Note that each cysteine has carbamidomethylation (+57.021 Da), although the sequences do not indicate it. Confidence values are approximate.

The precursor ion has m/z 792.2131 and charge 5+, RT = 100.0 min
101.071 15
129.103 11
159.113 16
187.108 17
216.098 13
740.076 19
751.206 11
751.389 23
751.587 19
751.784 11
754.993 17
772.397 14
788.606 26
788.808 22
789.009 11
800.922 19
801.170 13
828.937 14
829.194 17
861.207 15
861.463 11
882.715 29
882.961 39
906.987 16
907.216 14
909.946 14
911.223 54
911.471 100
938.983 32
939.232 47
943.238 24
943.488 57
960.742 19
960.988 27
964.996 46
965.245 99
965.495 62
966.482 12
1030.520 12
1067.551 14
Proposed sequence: VSQNSQLANEKLSQLQKQLEEANDLLRTESDTAVR isolated at M+1
Estimated confidence: 60%
Assignments: 101.071 (immonium Q); 159.113 (a_2); 187.108 (b_2); 772.397 (y_14-NH3 2+); 788.606 (precursor-NH3 5+); 788.808 (precursor-NH3 5+ isotope); 789.009 (precursor-NH3 5+ 2nd isotope); 909.946 (y_16 2+); 966.482 (y_17 2+); 1030.520 (y_18 2+)

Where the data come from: The sample is from Homo sapiens. Conditions of this sample: material: cultured breast cancer cells. Digestion: trypsin. Fragmentation was done with HCD.